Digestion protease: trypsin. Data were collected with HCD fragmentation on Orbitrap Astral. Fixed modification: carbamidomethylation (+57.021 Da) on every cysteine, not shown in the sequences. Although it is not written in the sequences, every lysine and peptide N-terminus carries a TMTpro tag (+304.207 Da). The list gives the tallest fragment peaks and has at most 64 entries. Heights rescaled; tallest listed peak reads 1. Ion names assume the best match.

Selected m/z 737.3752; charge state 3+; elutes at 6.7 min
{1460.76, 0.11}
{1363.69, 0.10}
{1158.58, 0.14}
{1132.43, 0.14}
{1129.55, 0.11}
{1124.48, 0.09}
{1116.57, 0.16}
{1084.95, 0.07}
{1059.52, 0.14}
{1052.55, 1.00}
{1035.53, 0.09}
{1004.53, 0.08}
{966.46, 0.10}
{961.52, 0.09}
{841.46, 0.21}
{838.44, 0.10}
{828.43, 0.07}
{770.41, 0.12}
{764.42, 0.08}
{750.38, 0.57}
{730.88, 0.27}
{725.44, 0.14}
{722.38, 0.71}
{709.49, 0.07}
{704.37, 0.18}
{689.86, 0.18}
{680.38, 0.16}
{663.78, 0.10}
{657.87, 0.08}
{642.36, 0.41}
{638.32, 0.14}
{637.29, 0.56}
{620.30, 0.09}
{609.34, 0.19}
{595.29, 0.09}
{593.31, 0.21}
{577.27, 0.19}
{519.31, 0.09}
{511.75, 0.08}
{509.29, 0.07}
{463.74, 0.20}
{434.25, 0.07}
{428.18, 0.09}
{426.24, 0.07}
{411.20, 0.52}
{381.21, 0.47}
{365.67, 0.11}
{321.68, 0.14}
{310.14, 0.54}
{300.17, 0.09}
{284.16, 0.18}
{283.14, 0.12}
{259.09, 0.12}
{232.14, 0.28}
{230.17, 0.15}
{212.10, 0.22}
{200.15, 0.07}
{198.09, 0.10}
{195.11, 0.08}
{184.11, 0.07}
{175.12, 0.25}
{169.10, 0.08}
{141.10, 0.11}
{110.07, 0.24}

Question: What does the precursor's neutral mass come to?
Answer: Neutral mass = 3 × (m/z − 1.00728) = 2209.104 Da.

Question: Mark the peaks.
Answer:
y1 +R 175.12
y2 +G 232.14
y6 642.36
y6++ 321.68
y7 +Q 770.41
y8 +A 841.46
y10 +PN 1052.55
y13 +PDV 1363.69
y14 +P 1460.76
y14++ 730.88
b3 +DCG 637.29
b4 +L 750.38
b7 +PPD 1059.52
b8 +V 1158.58
y10-NH3 1035.53
a4 722.38
PNA internal 283.14
PPD internal 310.14
PNAQ internal 411.20

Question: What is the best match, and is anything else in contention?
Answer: DCGLPPDVPNAQPALEGR [99%]